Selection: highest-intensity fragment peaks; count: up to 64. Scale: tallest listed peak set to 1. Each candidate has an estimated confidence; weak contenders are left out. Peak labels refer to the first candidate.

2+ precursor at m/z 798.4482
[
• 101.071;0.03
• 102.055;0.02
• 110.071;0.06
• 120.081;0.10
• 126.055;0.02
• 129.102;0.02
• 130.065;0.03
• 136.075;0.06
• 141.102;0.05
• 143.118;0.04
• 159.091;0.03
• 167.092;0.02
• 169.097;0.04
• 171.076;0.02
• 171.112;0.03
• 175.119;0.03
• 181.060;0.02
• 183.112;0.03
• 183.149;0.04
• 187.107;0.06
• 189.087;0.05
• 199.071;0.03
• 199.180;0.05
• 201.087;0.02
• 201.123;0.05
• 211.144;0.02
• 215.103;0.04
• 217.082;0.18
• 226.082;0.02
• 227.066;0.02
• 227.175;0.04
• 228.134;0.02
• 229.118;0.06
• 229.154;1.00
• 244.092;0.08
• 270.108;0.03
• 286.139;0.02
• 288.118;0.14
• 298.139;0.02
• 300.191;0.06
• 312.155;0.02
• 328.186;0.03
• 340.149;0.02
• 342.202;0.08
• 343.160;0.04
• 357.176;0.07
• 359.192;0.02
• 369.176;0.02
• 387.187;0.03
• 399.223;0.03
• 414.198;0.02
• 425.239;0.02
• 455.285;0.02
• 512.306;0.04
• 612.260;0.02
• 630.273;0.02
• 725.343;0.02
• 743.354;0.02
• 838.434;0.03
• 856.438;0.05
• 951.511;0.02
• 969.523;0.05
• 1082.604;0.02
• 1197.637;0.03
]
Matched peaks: 229.154 is y2 +PL, 300.191 is y3 +A, 217.082 is b2 +SE, 288.118 is b3 +A, 387.187 is b4 +V, 630.273 is b6 +QD, 743.354 is b7 +L, 856.438 is b8 +L, 969.523 is b9 +L, 1082.604 is b10 +L, 1197.637 is b11 +D, 211.144 is y2-H2O, 199.071 is b2-H2O, 270.108 is b3-H2O, 369.176 is b4-H2O, 612.260 is b6-H2O, 725.343 is b7-H2O, 838.434 is b8-H2O, 951.511 is b9-H2O, 189.087 is a2, 359.192 is a4, 141.102 is int AP-CO, 143.118 is int AV-CO, 169.097 is int AP, 171.112 is int AV, 187.107 is int DV-CO, 199.180 is int LL-CO, 201.087 is int EA, 201.123 is int DL-CO, 215.103 is int DV, 227.175 is int LL, 228.134 is int VQ, 229.118 is int DL, 244.092 is int QD, 286.139 is int DVA, 328.186 is int LDV, 342.202 is int DLL, 343.160 is int VQD, 357.176 is int QDL, 399.223 is int LDVA, 414.198 is int AVQD, 455.285 is int DLLL, 101.071 is imm Q, 102.055 is imm E
Top hit: SEAVQDLLLLDVAPL [99%]
Modified residues: none; Mass error: +0.0 ppm; Intensity explained: 81%; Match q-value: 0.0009; Termini: one end was not made by the enzyme

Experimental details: The sample is from Brugia malayi. Conditions of this sample: material: microfilariae; time: microfilariae; treatment: PNGase F deglycosylation in 18O water; extract: total tryptic peptides (no enrichment). The protease here was trypsin. The instrument was Q Exactive, and the fragmentation method was HCD.